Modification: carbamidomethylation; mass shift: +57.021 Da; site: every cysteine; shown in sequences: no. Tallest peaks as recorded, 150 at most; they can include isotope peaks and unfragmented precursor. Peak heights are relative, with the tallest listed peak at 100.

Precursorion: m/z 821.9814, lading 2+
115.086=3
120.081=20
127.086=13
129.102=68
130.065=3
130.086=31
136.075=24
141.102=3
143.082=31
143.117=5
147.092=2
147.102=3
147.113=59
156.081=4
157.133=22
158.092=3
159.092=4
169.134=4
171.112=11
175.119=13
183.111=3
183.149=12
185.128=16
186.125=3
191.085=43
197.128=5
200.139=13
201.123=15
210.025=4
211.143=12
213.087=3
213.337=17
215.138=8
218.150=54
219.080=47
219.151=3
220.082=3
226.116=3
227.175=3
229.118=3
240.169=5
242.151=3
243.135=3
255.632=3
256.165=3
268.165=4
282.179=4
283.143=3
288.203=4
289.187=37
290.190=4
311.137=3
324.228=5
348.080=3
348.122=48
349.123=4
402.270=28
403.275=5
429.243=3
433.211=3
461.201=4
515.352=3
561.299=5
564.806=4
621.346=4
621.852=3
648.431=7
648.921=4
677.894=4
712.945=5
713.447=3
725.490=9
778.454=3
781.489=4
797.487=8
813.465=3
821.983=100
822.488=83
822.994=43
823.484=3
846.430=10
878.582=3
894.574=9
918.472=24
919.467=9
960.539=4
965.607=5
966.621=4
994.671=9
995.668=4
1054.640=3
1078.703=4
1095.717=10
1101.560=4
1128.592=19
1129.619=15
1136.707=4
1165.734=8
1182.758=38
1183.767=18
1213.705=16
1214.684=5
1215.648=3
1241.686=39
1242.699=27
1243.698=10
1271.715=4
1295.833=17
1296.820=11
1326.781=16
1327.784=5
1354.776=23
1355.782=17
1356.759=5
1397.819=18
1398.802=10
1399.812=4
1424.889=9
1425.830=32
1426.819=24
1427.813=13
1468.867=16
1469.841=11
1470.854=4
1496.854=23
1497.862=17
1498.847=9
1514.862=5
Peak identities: 147.113 y1, 218.150 y2, 289.187 y3, 402.270 y4, 515.352 y5, 725.490 y7, 994.671 y9, 1095.717 y10, 1182.758 y11, 1295.833 y12, 648.431 y12++, 1424.889 y13, 712.945 y13++, 778.454 y14++, 219.080 b2, 348.122 b3, 461.201 b4, 918.472 b8, 1128.592 b10, 564.806 b10++, 1241.686 b11, 621.346 b11++, 1354.776 b12, 677.894 b12++, 1425.830 b13, 1496.854 b14, 129.102 y1-H2O, 130.086 y1-NH3, 200.139 y2-H2O, 201.123 y2-NH3, 1078.703 y10-NH3, 1165.734 y11-NH3, 191.085 a2, 433.211 a4, 1326.781 a12, 1397.819 a13, 813.465 prec-NH3++, 821.983 prec++, 115.086 AA-CO internal, 143.082 AA internal, 157.133 LA-CO internal, 183.149 PL-CO internal, 185.128 LA internal, 197.128 TL-H2O internal, 211.143 PL internal, 215.138 TL internal, 227.175 LI internal, 243.135 EL internal, 256.165 LAA internal, 324.228 PLI internal, 219.151 y2 M+1, 220.082 b2 M+1, 290.190 y3 M+1, 349.123 b3 M+1, 403.275 y4 M+1, 621.852 b11++ M+1, 713.447 y13++ M+1, 822.488 prec++ M+1, 822.994 prec++ M+2, 919.467 b8 M+1, 995.668 y9 M+1, 1183.767 y11 M+1, 1242.699 b11 M+1, 1243.698 b11 M+2, 1327.784 a12 M+1, 1355.782 b12 M+1, 1497.862 b14 M+1
Best candidate: SMELSTLRPLILAAK
Estimated probability: 99%
Modified residues: none; Theoretical neutral mass: 1641.9488 Da; Matched intensity: 76%; Protein: non-specific serine/threonine protein kinase (DPMN_004239, A0A9D4MPZ4); Position in protein: 467-481; Observed mass: 1641.948 Da; Residues whose order the peaks leave open: L7-R8, P9-L10

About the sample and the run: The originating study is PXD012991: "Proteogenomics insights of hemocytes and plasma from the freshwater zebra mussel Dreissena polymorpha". Organism(s): Dreissena polymorpha. The proteins underwent trypsin digestion. Spectra from Q Exactive.